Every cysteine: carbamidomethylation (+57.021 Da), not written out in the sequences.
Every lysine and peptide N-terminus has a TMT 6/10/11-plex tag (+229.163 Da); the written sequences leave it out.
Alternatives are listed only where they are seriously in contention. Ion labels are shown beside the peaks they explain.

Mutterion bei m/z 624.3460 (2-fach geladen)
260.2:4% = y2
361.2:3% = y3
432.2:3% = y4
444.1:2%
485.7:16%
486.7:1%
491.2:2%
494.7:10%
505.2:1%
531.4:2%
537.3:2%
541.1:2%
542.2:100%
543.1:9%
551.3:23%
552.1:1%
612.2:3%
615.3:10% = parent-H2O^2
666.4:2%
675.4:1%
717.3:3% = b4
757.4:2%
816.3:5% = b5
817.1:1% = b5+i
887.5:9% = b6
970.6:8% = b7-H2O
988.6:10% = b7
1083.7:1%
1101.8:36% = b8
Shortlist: {"NFPEVATIQ": 0.99}
Chemical formula: C54[13C]4H91N12[15N]O17 | Monoisotopic mass: 1246.6760 Da | Share of listed intensity explained: 34% | Protein: Aspartate aminotransferase (PAPYR_930, A0ABQ8UXL7) | Species: Paratrimastix pyriformis

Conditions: Derived from Paratrimastix pyriformis. The sample: material: cells; tmt channels: differential centrifugation subcellular fractions (LOPIT). Proteins were cut into peptides with trypsin. Instrument: Orbitrap Fusion; fragmentation: CID. Expect fragment mass errors of up to 0.5 m/z.